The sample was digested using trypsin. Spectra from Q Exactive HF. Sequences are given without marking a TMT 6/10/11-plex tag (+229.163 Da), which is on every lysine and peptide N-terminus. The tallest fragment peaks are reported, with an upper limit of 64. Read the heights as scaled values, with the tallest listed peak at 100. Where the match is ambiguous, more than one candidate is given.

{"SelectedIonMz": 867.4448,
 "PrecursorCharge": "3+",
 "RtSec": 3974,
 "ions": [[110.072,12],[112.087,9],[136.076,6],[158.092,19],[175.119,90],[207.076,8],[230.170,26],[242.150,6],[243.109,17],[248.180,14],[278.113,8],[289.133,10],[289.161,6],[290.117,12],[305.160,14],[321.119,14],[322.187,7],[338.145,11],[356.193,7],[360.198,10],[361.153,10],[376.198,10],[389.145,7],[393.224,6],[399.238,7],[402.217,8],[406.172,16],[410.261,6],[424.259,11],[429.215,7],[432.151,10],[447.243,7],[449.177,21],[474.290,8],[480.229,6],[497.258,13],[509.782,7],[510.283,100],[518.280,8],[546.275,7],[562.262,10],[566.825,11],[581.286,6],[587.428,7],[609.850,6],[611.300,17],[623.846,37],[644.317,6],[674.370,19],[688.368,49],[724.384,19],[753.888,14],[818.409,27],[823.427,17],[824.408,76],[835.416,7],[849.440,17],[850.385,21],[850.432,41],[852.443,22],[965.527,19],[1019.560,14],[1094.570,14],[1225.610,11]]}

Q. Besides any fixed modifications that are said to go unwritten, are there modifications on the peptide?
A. Nope.

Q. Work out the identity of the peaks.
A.
y1	175.119
y2	289.161
y3	360.198
y4	497.258
y5	611.300
y6	724.384
y7	852.443
y8	965.527
y9	1094.570
y10	1225.610
b1	587.428
b3(2+)	424.259
b5	1019.560
b5(2+)	510.283
b6(2+)	566.825
b7(2+)	623.846
b8(2+)	688.368
b9(2+)	753.888
b10(2+)	818.409
y1-NH3	158.092
y4-NH3	480.229
y7-NH3	835.416
internal-IQ	242.150
internal-QLN	356.193
immonium H	110.072
immonium R-NH3	112.087
whole tag	230.170

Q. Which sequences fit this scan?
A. {"KMEGDLNEMEIQLNHANR": "99%"}

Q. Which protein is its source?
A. Myosin-2 (MYH2, Q8MJV1), residues 1619 to 1636 (not unique: other genes encoding it, 1).